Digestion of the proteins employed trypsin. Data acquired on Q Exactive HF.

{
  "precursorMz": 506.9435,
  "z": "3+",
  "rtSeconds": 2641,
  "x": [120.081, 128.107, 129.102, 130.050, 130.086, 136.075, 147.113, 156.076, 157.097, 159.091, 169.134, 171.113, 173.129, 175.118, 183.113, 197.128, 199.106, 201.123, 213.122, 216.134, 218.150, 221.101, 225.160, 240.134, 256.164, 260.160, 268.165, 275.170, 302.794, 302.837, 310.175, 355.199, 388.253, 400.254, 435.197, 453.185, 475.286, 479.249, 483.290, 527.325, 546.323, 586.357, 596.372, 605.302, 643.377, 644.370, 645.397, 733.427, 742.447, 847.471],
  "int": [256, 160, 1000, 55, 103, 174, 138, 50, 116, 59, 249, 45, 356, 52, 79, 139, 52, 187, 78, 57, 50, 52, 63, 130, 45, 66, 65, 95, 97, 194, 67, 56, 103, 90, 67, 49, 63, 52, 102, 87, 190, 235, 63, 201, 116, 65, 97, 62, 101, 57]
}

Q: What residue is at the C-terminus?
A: Residue: lysine (K).

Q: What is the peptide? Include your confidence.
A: VTVDEKNFPTLGAK
Probability: 0.99

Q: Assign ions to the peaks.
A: 147.11 is y1, 218.15 is y2, 275.17 is y3, 388.25 is y4, 586.36 is y6, 733.43 is y7, 847.47 is y8, 201.12 is b2, 129.10 is y1-H2O, 130.09 is y1-NH3, 183.11 is b2-H2O, 173.13 is a2, 120.08 is F immonium

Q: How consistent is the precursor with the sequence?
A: From the calculated m/z, 506.9436, an error of -0.2 ppm follows.

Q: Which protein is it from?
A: Uncharacterized protein C16A3.08c (Aud_003385, A0A8E0QPE2, Aspergillus udagawae), residues 290 to 303; number of other genes with the same peptide: 3.